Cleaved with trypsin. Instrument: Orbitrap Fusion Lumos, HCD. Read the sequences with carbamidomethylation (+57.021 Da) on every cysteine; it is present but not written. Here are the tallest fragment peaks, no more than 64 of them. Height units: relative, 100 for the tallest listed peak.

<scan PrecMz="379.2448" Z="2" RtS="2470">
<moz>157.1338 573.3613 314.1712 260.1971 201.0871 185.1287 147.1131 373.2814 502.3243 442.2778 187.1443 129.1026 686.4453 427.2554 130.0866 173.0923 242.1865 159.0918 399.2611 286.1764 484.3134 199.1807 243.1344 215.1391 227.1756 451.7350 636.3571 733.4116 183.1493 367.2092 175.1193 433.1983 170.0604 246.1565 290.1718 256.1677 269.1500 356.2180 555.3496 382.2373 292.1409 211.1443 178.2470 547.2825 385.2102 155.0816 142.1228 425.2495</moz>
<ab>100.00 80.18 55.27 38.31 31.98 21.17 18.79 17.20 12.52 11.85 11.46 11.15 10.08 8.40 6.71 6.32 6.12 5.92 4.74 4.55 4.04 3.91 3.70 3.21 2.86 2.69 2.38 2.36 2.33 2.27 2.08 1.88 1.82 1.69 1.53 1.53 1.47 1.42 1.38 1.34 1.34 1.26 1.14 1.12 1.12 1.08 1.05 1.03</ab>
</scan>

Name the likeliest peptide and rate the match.
ALAEILK
Certainty: very strong
Could also be: -

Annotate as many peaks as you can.
147.1131: y1 | 260.1971: y2 | 373.2814: y3 | 502.3243: y4 | 573.3613: y5 | 686.4453: y6 | 185.1287: b2 | 256.1677: b3 | 385.2102: b4 | 129.1026: y1-H2O | 130.0866: y1-NH3 | 242.1865: y2-H2O | 484.3134: y4-H2O | 555.3496: y5-H2O | 157.1338: a2 | 173.0923: int. AE-CO | 199.1807: int. IL-CO | 201.0871: int. AE | 215.1391: int. EI-CO | 227.1756: int. IL | 243.1344: int. EI | 314.1712: int. LAE | 356.2180: int. EIL | 427.2554: int. LAEI

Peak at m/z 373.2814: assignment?
m/z 373.2814 is y3: the last 3 residues (ILK), charge 1+.

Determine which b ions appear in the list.
b2, b3 and b4.

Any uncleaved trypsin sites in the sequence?
Zero.